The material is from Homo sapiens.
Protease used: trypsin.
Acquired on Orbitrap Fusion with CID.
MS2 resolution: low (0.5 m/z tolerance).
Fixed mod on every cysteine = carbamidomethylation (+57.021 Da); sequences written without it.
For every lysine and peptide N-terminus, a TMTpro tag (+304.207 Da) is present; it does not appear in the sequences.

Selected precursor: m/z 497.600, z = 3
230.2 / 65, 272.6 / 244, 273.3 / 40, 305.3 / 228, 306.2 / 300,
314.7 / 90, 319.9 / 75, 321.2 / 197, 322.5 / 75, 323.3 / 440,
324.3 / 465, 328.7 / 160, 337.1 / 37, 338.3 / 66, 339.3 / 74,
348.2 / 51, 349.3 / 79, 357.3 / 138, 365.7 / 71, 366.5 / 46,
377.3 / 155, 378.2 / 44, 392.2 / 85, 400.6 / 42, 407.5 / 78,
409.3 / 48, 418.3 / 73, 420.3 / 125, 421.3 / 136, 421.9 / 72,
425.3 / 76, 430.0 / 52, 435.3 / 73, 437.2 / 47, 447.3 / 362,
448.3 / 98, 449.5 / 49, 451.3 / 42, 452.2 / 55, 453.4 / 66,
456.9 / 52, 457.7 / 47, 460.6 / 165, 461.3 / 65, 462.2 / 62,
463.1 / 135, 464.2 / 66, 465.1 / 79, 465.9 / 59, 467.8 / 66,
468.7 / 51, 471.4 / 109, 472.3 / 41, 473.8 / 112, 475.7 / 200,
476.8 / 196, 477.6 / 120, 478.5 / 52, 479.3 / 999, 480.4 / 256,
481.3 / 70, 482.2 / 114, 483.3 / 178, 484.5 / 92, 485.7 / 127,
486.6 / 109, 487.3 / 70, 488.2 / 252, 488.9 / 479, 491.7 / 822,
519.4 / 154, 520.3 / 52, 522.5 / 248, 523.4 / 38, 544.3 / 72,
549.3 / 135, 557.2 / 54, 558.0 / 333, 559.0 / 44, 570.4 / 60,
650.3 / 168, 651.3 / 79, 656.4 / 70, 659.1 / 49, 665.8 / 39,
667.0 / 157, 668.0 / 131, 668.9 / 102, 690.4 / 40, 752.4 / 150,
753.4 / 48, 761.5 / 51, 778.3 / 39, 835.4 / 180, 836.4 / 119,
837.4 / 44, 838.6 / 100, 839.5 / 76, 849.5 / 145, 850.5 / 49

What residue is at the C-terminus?
Residue: arginine (R).

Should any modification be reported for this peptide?
No modifications to list.

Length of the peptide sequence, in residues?
11 residues long.

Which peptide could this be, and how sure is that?
- ITHGQTGDTTR 0.99

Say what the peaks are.
b3^2 328.7; b4^2 357.3; y3 377.3; y3 iso1 378.2; b5^2 421.3; precursor-H2O^3 491.7; b2 519.4; b2 iso1 520.3; y5 549.3; b8^2 558.0; y6 650.3; y6 iso1 651.3; b3 656.4; y7 778.3; y8 835.4; y8 iso1 836.4